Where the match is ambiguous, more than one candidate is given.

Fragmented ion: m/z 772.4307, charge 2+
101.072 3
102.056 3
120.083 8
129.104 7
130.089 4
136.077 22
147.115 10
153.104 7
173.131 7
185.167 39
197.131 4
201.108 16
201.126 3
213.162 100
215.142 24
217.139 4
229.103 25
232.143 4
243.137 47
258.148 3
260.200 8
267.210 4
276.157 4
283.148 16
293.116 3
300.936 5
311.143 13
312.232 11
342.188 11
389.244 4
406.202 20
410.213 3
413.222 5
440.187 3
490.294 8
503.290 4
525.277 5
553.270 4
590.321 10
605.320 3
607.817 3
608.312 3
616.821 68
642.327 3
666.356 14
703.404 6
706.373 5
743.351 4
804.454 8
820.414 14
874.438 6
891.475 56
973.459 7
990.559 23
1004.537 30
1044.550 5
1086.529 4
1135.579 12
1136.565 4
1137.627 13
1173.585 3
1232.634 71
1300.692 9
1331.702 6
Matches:
  LVVPMLANTDTEIK [0.99]
Elemental formula: C68H118N16O22S | Error: +9.1 ppm | Matched intensity: 64% | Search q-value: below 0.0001 | Precursor neutral mass: 1542.847 Da | Order taken from the database: L1-V2, L6-A7
Identified fragments: 102.06 [imm. E]; 129.10 [y1-H2O]; 130.09 [y1-NH3]; 147.12 [y1]; 185.17 [a2]; 197.13 [VP internal]; 201.11 [PM-CO internal]; 213.16 [b2]; 215.14 [EI-CO internal]; 229.10 [PM internal]; 243.14 [EI internal]; 260.20 [y2]; 312.23 [b3]; 342.19 [PML internal]; 389.24 [y3]; 490.29 [y4]; 605.32 [y5]; 607.82 [y11-H2O^2+]; 608.31 [y11-NH3^2+]; 616.82 [y11^2+]; 666.36 [y12^2+]; 706.37 [y6]; 820.41 [y7]; 1004.54 [y9]; 1135.58 [y10]; 1232.63 [y11]; 1331.70 [y12]

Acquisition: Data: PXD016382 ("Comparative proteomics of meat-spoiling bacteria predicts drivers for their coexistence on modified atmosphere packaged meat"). Conditions of this sample: material: bacterial cells; medium: meat simulation medium; time: exponential growth phase. Enzyme: trypsin. Peptides were fragmented with HCD and the spectra were recorded on Q Exactive HF-X.